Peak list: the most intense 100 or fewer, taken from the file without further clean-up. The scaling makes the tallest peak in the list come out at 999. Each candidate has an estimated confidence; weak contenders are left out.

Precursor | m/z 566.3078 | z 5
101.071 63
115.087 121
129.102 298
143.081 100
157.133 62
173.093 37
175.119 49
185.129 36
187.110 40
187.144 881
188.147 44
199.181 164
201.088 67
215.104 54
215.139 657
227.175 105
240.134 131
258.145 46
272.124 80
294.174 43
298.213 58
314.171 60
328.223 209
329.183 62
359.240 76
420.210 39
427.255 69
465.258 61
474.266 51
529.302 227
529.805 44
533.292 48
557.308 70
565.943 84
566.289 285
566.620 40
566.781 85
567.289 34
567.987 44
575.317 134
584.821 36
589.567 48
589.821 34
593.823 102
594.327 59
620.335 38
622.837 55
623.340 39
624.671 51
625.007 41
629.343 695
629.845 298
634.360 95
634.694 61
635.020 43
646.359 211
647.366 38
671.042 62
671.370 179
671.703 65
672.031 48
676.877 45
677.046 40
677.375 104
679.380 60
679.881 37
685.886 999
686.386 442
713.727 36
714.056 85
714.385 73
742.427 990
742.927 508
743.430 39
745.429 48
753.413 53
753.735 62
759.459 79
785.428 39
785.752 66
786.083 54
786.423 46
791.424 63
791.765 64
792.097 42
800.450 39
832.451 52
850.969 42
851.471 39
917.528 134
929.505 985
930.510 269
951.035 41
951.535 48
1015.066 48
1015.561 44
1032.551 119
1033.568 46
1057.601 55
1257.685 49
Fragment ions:
y1 +R	175.119
y4²⁺ +QQR	294.174
y10²⁺	622.837
y11²⁺ +L	679.380
y13²⁺ +NK	800.450
y14²⁺ +T	850.969
y16²⁺ +SL	951.035
y16³⁺	634.360
y17²⁺ +Q	1015.066
y17³⁺	677.046
y19³⁺ +TQ	753.413
y20³⁺ +N	791.424
b2 +AA	143.081
b3 +E	272.124
a2	115.087
Q immonium	101.071
y10²⁺ isotope	623.340
y16³⁺ isotope	634.694
y11²⁺ isotope	679.881
y20³⁺ isotope	791.765
y20³⁺ 2nd isotope	792.097
y14²⁺ isotope	851.471
y16²⁺ isotope	951.535
y17²⁺ isotope	1015.561
Candidates, best first:
* AAEALNTQQSLTNKLAEKLTDQQRR: 90%
Mods: none
Formula: C117H203N39O42
Calculated mass: 2826.4948 Da
Mass error: +2.8 ppm
Backbone bonds with an ion: 12 of 24
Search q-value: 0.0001
Source protein: Thioredoxin domain-containing protein (Amuc_1484, B2UL33)
Measured neutral mass: 2826.503 Da
Order not shown by the fragments: A4-L5, T7-Q8, S10-L11, N13-K14, A16-D21, Q22-R24
Probably mixed in: VDGTLLLSADK (2+, m/z 566.31): b2 215.104, y4 420.210, y5 533.292, y7 759.459, y9 917.528, y10 1032.551

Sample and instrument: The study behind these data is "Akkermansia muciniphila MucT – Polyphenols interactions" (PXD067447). The sample analysed here came from Akkermansia muciniphila ATCC BAA-835. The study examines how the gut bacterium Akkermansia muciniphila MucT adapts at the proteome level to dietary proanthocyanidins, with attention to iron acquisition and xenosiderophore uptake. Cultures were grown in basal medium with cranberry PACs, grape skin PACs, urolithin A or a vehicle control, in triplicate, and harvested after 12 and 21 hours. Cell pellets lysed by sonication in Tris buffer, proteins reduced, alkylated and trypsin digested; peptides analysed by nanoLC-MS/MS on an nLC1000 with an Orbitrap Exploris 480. Sample details: strain: MucT (ATCC BAA-835); material: cells; medium: basal medium; treatment: vehicle control; time: 12 h. Protease used: trypsin. Precursors were fragmented using HCD; instrument: Orbitrap Exploris 480.